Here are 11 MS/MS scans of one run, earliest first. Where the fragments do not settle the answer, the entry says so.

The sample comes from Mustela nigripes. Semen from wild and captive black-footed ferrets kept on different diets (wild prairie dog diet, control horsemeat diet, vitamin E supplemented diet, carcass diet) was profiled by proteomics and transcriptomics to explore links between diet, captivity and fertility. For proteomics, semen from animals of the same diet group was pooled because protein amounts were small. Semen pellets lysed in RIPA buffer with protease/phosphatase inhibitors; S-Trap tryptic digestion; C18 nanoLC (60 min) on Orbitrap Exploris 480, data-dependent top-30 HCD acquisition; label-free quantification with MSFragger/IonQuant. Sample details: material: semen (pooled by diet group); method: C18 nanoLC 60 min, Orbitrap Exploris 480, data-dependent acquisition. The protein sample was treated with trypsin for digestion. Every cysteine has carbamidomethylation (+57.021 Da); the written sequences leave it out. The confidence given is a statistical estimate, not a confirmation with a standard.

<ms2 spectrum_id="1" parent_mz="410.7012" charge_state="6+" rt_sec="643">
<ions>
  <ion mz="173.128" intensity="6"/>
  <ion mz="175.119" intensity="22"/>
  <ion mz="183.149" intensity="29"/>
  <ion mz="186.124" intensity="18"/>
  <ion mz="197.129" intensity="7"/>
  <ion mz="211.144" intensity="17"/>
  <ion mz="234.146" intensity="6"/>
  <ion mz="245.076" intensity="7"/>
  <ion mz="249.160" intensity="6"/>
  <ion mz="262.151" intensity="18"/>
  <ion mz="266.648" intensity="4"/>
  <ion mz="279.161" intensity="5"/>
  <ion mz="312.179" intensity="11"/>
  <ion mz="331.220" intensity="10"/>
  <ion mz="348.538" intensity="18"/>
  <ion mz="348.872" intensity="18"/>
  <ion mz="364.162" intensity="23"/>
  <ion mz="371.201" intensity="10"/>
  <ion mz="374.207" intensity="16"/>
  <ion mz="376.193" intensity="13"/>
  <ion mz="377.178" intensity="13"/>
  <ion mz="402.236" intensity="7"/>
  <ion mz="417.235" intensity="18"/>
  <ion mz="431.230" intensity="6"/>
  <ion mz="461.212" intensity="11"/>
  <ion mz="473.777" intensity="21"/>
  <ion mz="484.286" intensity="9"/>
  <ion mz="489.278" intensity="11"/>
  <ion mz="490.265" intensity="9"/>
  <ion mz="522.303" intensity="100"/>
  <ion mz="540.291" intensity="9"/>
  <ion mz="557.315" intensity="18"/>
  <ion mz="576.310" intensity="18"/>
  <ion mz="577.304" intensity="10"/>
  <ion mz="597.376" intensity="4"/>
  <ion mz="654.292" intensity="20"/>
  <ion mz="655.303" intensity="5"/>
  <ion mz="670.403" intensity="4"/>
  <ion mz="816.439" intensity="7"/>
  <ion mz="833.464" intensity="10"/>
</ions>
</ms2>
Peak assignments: y1 +R 175.12, y2 +S 262.15, y8²⁺ 431.23
Candidate: RPFWHDEHIEGGHSSTARPSR, probability 60%; something else, probability 40%

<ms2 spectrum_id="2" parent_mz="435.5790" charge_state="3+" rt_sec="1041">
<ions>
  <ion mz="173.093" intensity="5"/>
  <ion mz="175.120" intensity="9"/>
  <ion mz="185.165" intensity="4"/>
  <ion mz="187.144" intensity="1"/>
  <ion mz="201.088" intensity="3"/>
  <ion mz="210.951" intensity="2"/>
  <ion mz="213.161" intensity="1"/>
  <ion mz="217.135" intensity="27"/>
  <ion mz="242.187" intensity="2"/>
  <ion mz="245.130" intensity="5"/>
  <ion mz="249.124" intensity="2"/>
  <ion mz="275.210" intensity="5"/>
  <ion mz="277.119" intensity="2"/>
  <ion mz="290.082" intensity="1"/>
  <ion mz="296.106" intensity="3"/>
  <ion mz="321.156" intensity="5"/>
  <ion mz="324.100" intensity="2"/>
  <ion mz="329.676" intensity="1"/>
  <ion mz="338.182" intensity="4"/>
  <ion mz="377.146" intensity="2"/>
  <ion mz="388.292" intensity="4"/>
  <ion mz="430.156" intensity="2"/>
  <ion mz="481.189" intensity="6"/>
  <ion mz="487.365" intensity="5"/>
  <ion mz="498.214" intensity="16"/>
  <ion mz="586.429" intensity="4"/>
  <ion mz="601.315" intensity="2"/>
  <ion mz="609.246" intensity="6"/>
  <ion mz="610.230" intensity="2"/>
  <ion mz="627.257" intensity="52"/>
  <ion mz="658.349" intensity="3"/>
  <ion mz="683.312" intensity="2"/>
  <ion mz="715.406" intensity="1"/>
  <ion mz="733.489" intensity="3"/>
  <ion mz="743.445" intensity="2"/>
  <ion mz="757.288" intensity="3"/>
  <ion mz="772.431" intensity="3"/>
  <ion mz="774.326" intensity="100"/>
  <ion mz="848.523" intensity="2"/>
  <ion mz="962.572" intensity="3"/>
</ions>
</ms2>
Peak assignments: y2 +KK 275.21, y3 +L 388.29, y4 +V 487.37, y5 +V 586.43, y6 +F 733.49, y7 +D 848.52, y8 +N 962.57
Candidate: AAAENDFVVLKK, probability 90%
Molecular formula: C59H97N15O18
Monoisotopic mass: 1303.7136 Da
Cleavages seen: 7 of 11
Order taken from the database: A1-E4

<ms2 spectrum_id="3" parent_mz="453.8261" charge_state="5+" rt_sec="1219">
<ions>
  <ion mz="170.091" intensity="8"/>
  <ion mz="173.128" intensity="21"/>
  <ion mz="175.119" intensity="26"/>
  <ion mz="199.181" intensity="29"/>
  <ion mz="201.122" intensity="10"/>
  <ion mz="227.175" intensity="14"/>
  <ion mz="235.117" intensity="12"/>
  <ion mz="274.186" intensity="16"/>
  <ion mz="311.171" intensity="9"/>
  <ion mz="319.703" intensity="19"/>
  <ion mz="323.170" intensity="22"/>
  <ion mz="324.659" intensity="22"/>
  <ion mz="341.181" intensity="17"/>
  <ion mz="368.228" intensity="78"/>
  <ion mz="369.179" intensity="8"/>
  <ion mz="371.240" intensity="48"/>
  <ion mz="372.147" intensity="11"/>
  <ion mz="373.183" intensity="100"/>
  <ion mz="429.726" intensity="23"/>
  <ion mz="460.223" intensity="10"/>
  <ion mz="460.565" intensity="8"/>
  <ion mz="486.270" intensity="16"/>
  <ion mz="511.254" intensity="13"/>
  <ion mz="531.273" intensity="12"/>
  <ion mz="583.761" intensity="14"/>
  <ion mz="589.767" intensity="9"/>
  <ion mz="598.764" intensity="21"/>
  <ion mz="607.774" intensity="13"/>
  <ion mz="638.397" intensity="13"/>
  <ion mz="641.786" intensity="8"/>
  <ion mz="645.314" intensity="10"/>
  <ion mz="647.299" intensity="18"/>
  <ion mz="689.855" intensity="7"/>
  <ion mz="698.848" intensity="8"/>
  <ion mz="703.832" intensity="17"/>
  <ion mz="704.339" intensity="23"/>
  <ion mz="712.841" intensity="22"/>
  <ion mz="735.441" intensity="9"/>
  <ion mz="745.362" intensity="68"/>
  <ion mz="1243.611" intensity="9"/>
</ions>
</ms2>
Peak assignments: y1 +R 175.12, y2 +V 274.19, y3 +P 371.24, y4 +C 531.27, y5 +N 645.31, b10²⁺ 607.77, b12²⁺ +PI 712.84, b10-H2O²⁺ 598.76, b11-H2O²⁺ 647.30, b12-H2O²⁺ 703.83, int. PVN 311.17, b12-H2O²⁺ M+1 704.34
Candidate: EAEHHCLLHSPIPVNCPVR, probability 90%
Molecular formula: C97H153N31O28S2
Monoisotopic mass: 2264.0943 Da
Cleavages seen: 7 of 18
Order taken from the database: E1-S10, P11-I12, P13-V14

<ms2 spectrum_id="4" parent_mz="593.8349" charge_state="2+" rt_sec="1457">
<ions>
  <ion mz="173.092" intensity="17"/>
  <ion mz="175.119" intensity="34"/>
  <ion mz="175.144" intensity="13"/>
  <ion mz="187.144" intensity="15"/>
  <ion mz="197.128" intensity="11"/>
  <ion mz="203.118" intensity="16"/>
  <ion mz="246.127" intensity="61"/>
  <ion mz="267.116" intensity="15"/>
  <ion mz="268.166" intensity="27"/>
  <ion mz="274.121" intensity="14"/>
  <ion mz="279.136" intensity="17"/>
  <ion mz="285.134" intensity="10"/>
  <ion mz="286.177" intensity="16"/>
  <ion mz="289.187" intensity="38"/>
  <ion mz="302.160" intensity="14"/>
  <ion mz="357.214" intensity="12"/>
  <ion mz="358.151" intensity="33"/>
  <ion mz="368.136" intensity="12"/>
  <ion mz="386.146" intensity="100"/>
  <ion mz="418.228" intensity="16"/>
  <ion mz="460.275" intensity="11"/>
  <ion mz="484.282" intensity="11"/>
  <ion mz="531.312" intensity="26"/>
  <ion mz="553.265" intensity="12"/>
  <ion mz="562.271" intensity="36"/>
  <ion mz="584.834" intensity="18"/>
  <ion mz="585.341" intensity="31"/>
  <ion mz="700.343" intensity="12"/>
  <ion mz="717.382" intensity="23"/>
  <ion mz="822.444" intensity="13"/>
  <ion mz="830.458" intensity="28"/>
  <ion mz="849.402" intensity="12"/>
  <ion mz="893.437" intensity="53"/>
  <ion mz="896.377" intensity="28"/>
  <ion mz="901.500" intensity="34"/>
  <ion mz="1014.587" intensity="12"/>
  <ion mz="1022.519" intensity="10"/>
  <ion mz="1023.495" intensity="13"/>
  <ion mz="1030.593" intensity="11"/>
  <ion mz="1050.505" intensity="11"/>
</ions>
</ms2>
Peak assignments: y4 460.28, y6 +QE 717.38, y7 +I 830.46, y8 +A 901.50, y9 +L 1014.59, b2 +AT 173.09, b3 +L 286.18, b4 +A 357.21, y6-NH3 700.34, b3-H2O 268.17, prec-H2O²⁺ 584.83
Candidate: ATLAIQEAELK, probability 99%
Molecular formula: C52H91N13O18
Monoisotopic mass: 1185.6605 Da
Cleavages seen: 5 of 10
Order taken from the database: A1-T2, Q6-E7, A8-K11

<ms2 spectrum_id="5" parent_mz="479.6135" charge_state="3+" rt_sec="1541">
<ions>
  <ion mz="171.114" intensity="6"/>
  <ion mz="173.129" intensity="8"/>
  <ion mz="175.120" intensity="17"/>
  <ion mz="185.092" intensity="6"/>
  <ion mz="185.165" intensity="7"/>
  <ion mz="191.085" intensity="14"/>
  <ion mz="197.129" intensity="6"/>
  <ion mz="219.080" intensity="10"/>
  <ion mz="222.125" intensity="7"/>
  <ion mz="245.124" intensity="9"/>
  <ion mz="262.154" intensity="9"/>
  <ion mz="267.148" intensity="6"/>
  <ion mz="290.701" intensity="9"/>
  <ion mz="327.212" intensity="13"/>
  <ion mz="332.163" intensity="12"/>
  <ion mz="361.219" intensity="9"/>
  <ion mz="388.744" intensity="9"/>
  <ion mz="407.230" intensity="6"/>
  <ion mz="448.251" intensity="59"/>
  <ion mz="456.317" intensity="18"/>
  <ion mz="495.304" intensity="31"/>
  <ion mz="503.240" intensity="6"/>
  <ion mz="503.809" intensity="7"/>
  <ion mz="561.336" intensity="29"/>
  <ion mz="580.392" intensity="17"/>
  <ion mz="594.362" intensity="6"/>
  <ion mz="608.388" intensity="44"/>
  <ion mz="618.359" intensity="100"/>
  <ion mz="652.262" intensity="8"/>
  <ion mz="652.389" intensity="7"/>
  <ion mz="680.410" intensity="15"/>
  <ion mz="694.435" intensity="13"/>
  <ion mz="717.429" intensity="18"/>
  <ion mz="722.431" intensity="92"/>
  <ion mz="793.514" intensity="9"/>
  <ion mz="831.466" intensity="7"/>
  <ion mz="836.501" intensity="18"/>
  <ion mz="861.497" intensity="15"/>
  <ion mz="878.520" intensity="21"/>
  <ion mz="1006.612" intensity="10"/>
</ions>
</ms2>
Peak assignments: y4 456.32, y6 +SH 680.41, y8 +GV 836.50, y10 +GL 1006.61, y10²⁺ 503.81, b2 +M[Oxidation]A 219.08, b3 +L 332.16, b7-CH4SO 594.36, a2 191.09
Candidate: M[Oxidation]ALVGLGVSHPVLK, probability 90%
Molecular formula: C65H113N17O17S
Monoisotopic mass: 1435.8221 Da
Cleavages seen: 6 of 13
Order taken from the database: M1-A2, G5-L6, G7-V8, S9-H10, P11-K14

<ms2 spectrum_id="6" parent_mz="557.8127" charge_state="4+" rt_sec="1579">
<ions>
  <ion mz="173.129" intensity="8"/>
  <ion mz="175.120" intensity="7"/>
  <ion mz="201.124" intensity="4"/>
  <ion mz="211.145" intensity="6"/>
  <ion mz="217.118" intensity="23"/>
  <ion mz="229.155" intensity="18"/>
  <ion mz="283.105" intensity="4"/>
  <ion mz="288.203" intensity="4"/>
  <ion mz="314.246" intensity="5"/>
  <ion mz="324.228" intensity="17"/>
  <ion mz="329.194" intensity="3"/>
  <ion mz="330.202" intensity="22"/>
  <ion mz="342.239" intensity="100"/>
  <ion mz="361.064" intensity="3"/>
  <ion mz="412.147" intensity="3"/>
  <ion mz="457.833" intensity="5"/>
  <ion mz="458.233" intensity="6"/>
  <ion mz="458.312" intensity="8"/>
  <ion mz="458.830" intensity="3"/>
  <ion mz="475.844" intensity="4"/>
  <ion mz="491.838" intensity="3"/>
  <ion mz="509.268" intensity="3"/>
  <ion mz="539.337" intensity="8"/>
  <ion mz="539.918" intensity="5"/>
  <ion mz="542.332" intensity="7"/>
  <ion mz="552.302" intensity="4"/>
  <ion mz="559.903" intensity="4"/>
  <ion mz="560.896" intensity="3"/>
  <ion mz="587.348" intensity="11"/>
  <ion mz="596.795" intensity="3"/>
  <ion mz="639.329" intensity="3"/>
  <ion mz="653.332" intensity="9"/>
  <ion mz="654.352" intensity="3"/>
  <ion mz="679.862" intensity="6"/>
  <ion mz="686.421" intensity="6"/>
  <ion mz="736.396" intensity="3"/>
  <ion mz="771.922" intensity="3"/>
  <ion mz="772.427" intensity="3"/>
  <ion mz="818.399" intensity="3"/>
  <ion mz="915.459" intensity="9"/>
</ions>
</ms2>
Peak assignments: y1 +R 175.12, y2 +L 288.20, y4 +AV 458.31, y5 +E 587.35, y6 +V 686.42, b11²⁺ 679.86, b12²⁺ +L 736.40, b13²⁺ +A 771.92, b13²⁺ M+1 772.43
Candidate: LLTHHKDHFTQLAVEAVLR, probability 90%
Molecular formula: C101H162N30O27
Monoisotopic mass: 2227.2226 Da
Cleavages seen: 7 of 18
Order taken from the database: L1-Q11, A16-V17

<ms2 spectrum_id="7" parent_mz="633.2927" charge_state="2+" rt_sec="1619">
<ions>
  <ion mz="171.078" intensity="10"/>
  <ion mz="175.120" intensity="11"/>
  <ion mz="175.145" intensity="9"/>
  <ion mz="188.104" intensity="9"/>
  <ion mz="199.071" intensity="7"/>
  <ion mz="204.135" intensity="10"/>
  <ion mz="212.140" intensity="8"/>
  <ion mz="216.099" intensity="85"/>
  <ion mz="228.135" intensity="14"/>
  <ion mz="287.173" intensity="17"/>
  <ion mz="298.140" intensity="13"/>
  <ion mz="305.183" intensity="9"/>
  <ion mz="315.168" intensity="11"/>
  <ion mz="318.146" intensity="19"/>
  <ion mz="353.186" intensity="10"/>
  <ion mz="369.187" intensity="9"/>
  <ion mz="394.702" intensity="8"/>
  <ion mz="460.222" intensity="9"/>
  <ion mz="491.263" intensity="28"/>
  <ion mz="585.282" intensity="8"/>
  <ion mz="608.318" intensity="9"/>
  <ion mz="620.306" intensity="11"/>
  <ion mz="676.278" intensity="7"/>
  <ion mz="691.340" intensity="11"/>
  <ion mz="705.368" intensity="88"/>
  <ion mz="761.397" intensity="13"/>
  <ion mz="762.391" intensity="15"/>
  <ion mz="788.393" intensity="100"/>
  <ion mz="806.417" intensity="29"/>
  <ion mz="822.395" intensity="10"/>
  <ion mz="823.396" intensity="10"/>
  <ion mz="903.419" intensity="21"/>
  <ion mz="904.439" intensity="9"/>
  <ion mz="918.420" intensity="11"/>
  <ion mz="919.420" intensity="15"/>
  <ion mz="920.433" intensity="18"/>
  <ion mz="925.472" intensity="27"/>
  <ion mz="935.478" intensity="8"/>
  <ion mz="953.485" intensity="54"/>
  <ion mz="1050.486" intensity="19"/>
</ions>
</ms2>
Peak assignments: y3 +GTK 305.18, y4 +W 491.26, y5 +E 620.31, y6 +A 691.34, y7 +P 788.39, y7²⁺ 394.70, y8 +D 903.42, y9 +F 1050.49, b2 +TN 216.10, y3-H2O 287.17, b2-NH3 199.07, a2 188.10, int. PAE 298.14
Candidate: TNFDPAEWGTK, probability 99%
Molecular formula: C57H80N14O19
Monoisotopic mass: 1264.5724 Da
Cleavages seen: 7 of 10
Order taken from the database: T1-N2, G9-K11

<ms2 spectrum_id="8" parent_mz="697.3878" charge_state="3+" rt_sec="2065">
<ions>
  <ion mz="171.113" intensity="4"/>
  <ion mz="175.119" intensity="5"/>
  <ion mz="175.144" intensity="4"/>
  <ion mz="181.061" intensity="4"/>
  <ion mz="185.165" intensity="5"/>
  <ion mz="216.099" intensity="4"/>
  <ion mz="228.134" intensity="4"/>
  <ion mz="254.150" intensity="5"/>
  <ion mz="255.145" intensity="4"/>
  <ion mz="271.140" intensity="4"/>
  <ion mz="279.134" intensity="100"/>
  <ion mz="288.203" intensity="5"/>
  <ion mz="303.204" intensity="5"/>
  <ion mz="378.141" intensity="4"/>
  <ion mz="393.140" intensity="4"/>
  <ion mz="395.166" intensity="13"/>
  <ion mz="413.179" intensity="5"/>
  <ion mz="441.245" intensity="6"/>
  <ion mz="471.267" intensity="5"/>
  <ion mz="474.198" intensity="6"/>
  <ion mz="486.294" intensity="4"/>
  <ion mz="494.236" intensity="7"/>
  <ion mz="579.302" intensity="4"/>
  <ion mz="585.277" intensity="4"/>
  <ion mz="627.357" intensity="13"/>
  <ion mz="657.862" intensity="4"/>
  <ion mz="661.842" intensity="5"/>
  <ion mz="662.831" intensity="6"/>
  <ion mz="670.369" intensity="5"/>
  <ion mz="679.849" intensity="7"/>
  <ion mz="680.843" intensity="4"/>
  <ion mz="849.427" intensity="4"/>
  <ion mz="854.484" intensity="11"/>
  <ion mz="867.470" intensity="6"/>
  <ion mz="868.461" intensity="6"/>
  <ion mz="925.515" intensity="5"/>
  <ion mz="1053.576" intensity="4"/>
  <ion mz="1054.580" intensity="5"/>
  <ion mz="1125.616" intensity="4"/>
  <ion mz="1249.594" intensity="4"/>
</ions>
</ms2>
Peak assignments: y1 +R 175.12, y5 471.27, y7 +GV 627.36, y10 +GVA 854.48, y11 +A 925.52, y13 +GA 1053.58, b2 +VA 171.11, b3 +G 228.13, b6 +AAA 441.25, b12 867.47, y2-NH3 255.15, int. AGAA 271.14, y13 M+1 1054.58
Candidate: VAGAAAVAGAAGVAGAAGVAGVAGAPR, probability 90%
Molecular formula: C89H152N30O28
Monoisotopic mass: 2089.1392 Da
Cleavages seen: 10 of 26
Order taken from the database: V1-A2, V7-G12, V13-A14, G15-A16, G18-A20, G21-V22, A23-P26

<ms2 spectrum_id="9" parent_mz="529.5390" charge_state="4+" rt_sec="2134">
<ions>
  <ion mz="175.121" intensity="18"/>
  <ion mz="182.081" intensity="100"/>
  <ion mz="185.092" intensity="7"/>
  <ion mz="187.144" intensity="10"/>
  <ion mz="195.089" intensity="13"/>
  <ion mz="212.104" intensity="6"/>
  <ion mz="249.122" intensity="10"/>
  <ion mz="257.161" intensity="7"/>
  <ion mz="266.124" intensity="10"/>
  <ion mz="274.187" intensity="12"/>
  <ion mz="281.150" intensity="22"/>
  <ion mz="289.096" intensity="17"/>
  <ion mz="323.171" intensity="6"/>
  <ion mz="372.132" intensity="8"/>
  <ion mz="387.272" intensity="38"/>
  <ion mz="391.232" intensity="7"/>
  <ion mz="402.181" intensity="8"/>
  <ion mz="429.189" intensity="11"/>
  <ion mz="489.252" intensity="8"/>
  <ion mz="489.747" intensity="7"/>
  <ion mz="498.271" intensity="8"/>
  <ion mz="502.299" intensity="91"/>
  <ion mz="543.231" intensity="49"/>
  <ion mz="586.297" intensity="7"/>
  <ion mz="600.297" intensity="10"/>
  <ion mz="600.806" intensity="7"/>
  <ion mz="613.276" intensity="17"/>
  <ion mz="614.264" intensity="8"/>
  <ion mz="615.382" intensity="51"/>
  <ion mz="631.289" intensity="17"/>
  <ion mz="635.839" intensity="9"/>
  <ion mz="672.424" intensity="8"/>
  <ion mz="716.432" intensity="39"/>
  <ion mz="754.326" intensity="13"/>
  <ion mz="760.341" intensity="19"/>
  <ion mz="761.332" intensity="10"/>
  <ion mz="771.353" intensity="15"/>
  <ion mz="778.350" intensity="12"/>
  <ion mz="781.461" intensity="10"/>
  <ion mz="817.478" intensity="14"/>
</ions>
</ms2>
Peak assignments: y1 +R 175.12, y2 +V 274.19, y3 +I 387.27, y4 +D 502.30, y5 +L 615.38, y6 +T 716.43, y7 +T 817.48, b2 +HG 195.09, b3 +A 266.12, b4 +Y 429.19, b5 +N 543.23, b7 +PN 754.33, b11²⁺ 600.30, y2-NH3 257.16, b9-H2O²⁺ 489.25, b9-NH3²⁺ 489.75, int. NP 212.10
Candidate: HGAYNPNKIFGVTTLDIVR, probability 99%
Molecular formula: C96H151N27O27
Monoisotopic mass: 2114.1273 Da
Cleavages seen: 13 of 18
Order taken from the database: H1-G2, P6-N7, K8-G11

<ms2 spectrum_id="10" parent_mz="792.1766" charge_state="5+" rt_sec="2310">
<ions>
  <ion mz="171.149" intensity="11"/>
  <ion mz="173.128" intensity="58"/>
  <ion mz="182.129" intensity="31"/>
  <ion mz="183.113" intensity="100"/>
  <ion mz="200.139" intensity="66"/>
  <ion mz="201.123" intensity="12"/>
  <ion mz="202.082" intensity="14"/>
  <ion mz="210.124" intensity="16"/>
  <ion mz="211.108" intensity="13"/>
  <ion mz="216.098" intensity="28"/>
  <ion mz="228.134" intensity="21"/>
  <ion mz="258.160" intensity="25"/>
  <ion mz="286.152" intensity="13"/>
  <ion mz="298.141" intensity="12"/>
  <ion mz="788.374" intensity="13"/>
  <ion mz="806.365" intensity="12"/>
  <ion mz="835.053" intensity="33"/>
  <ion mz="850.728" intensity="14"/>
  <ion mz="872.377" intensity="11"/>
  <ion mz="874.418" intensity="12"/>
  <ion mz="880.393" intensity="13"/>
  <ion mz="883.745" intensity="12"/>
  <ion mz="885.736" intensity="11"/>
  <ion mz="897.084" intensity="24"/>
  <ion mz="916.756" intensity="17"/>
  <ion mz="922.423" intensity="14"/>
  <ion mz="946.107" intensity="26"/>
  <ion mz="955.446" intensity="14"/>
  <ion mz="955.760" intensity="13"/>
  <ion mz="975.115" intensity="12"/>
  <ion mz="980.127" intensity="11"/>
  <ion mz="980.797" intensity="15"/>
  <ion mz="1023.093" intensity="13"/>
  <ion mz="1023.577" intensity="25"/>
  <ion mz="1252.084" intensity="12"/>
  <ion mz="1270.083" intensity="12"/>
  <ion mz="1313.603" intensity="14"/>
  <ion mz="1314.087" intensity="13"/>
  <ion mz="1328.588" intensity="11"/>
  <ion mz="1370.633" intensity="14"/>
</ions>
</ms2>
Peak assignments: y7 880.39, y22²⁺ 1252.08, y22³⁺ 835.05, y24³⁺ +SV 897.08, y25³⁺ +F 946.11, b27³⁺ 980.80
Candidate: AGLQNELFFTFSVSSLDTEKGPKPCADHNCESSKR, probability 60%; something else, probability 40%

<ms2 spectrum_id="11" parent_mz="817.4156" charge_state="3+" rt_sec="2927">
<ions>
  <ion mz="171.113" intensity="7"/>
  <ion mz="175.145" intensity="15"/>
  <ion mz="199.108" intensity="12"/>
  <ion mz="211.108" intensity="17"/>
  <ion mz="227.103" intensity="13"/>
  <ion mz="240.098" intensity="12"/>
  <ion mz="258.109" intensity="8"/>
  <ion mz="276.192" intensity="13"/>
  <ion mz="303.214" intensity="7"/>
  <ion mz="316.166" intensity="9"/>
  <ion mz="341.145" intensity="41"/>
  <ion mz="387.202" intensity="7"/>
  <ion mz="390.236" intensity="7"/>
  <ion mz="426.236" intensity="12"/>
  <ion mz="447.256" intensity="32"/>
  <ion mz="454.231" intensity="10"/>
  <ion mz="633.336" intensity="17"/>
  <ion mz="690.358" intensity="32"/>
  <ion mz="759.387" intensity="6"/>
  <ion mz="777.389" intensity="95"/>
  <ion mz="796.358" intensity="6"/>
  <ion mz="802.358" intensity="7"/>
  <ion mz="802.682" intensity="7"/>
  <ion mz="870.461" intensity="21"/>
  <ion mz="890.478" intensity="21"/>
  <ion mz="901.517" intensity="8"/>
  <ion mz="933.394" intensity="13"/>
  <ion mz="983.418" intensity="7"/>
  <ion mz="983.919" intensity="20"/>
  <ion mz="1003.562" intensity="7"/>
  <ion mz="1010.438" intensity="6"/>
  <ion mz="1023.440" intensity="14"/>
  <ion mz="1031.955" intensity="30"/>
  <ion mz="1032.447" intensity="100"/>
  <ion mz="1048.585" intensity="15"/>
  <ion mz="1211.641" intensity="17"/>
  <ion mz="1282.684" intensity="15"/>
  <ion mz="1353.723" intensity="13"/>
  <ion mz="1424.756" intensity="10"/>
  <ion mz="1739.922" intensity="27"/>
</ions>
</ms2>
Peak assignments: y2 +KR 303.21, y7 901.52, y8 +F 1048.59, y9 +Y 1211.64, y10 +A 1282.68, y11 +A 1353.72, y12 +A 1424.76, y15 +PAF 1739.92, y15²⁺ 870.46, b2 +EQ 258.11, y10-NH3²⁺ 633.34, b2-H2O 240.10, int. PAF 316.17, int. PEN 341.15, int. PAFA 387.20, int. PENI 454.23
Candidate: EQPENIPAFAAAYFENLLEKR, probability 90%
Molecular formula: C112H168N28O34
Monoisotopic mass: 2449.2278 Da
Cleavages seen: 9 of 20
Order taken from the database: E1-Q2, P3-I6, P7-F9, E15-E19, K20-R21